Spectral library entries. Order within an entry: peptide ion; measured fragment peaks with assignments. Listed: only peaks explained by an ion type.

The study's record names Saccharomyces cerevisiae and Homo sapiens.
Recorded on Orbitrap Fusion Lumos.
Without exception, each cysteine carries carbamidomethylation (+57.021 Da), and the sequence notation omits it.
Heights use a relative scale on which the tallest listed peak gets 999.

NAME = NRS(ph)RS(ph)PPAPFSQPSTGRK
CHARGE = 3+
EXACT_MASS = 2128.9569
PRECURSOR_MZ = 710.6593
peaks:
266.149(10) y5-NH3++,271.151(14) b2+,323.187(11) y6++,332.139(29) b5-H3PO4++,464.710(101) b8-H3PO4++,513.698(40) b8++,552.793(55) y10++,586.772(20) b10-H3PO4++
635.758(10) b10++,636.835(14) y12++,663.271(108) b5-H3PO4+,676.359(15) y13-H2O++,676.856(16) y13-NH3++,678.000(999) parent-H3PO4+++,685.363(307) y13++,694.315(43) b12-H3PO4++
704.656(12) parent-H2O+++,704.985(66) parent-NH3+++,734.301(11) b12-H2O++,743.304(11) b12++,761.248(15) b5+,773.425(17) y7+,860.457(50) y8+,928.415(16) b8-H3PO4+
1007.527(21) y9+,1026.390(27) b8+,1104.578(142) y10+,1175.615(14) y11+,1272.665(17) y12+,1369.720(28) y13+
Confidence: confident

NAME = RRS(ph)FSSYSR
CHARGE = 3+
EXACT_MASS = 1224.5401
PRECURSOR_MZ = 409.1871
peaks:
120.081(121) imm. F,136.075(166) imm. Y,157.108(152) b2++,175.119(225) y1+,191.619(312) b3-H3PO4++,262.151(201) y2+,376.529(999) parent-H3PO4+++,512.244(170) y4+
599.280(155) y5+,746.341(128) y6+
Confidence: confident

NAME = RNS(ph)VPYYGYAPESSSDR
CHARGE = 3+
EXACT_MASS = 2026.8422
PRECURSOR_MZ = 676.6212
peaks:
175.119(51) y1+,199.107(38) int. PE-CO,227.102(44) int. PE,317.638(37) b5++,380.167(34) y7-H2O++,384.157(34) int. YYG,389.172(371) y7++,424.690(32) y8++
439.241(275) b4-H3PO4+,460.225(122) b8-H3PO4++,509.209(29) b8++,541.758(73) b9-H3PO4++,551.243(158) y5+,680.283(101) y6+,699.358(48) b6-H3PO4+,777.336(999) y7+
797.333(143) b6+,848.373(180) y8+,960.397(75) b7+,1011.436(49) y9+,1017.418(378) b8+,1068.457(113) y10+,1082.509(62) b9-H3PO4+,1153.532(29) b10-H3PO4+
1180.479(72) b9+,1251.514(97) b10+
Confidence: confident